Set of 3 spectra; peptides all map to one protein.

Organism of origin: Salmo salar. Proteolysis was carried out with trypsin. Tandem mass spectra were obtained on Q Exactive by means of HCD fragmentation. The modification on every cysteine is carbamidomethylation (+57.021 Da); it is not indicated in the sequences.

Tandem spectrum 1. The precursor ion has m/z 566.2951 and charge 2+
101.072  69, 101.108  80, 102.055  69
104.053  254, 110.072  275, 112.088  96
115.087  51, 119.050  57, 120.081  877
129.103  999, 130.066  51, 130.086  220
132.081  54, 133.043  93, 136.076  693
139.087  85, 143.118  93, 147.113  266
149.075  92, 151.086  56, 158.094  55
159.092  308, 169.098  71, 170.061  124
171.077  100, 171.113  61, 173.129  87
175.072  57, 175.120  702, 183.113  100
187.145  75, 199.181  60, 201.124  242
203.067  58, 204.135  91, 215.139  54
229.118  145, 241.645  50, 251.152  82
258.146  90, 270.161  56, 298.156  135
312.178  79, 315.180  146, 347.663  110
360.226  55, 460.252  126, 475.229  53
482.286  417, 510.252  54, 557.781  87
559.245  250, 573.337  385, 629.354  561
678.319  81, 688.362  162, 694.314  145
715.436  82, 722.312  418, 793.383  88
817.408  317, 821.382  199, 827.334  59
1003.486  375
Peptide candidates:
1. KWEDIGLDR	99%
Peak labels: a1 101.11, Imm-E 102.06, Imm-R-NH3 112.09, y1-NH3 158.09, Imm-W 159.09, y1 175.12, b2-NH3 298.16, b2 315.18, y4 460.25, precursor-NH3++ 557.78, b4 559.25, y5 573.34, y6 688.36, y7 817.41, y8 1003.49

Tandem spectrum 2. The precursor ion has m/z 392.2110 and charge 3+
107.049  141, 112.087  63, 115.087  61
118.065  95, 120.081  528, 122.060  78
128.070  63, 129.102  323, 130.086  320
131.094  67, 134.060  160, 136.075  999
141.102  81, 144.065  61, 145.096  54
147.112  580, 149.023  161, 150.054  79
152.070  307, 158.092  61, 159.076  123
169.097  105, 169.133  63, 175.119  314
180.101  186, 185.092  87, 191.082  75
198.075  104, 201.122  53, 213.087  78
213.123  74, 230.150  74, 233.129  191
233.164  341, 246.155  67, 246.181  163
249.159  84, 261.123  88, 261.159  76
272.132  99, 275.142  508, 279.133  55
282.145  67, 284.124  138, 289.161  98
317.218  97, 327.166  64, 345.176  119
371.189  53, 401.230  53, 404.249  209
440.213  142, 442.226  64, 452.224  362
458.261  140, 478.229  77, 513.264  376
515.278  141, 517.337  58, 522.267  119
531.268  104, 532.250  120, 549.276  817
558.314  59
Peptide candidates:
1. TKDPAIPYNR	99%
Peak labels: Imm-R-NH3 112.09, Imm-Y 136.08, y1-NH3 158.09, y1 175.12, b2-NH3 213.12, b2 230.15, y2-NH3 272.13, y4++ 275.14, DPA internal 284.12, y2 289.16, b3-H2O 327.17, b3 345.18, b4 442.23, y3 452.22, b5 513.26, y4-H2O 531.27, y4-NH3 532.25, y4 549.28

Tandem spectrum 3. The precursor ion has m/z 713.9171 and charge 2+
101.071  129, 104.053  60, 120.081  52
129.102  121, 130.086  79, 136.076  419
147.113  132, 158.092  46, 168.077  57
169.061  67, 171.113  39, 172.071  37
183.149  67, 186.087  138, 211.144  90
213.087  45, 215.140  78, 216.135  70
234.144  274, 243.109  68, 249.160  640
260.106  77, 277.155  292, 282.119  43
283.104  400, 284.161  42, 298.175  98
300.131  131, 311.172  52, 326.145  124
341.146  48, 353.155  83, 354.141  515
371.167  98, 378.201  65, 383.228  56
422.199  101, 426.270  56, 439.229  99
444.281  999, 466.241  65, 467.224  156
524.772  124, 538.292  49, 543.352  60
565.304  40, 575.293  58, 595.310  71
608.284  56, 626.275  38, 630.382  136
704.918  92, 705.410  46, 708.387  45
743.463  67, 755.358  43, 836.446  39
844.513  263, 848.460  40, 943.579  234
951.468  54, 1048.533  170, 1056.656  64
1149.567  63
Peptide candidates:
1. QGNALVTLSVPLSK	99%
Peak labels: a1 101.07, y1-H2O 129.10, y1-NH3 130.09, y1 147.11, a2 158.09, b2-H2O 168.08, b2-NH3 169.06, GN internal 172.07, PL-CO internal 183.15, b2 186.09, PL internal 211.14, TL internal 215.14, y2-H2O 216.14, y2 234.14, GNA internal 243.11, b3-H2O 282.12, b3-NH3 283.10, SVP internal 284.16, PLS internal 298.18, b3 300.13, b4-H2O 353.16, b4-NH3 354.14, b4 371.17, y4-H2O 426.27, y4 444.28, b5-H2O 466.24, b5-NH3 467.22, y5 543.35, b6-H2O 565.30, y6 630.38, precursor-H2O++ 704.92, precursor-NH3++ 705.41, y7 743.46, y8 844.51, y9 943.58, y10 1056.66
Likely interfering peptide: YITPDQLGDLYK, 2+, precursor 713.37. Ions: b2 277.16, b3 378.20, y5 595.31, y6 708.39, y7 836.45, y9 1048.53

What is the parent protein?
Complement C3 (LOC106605128, A0ABM3ETF7).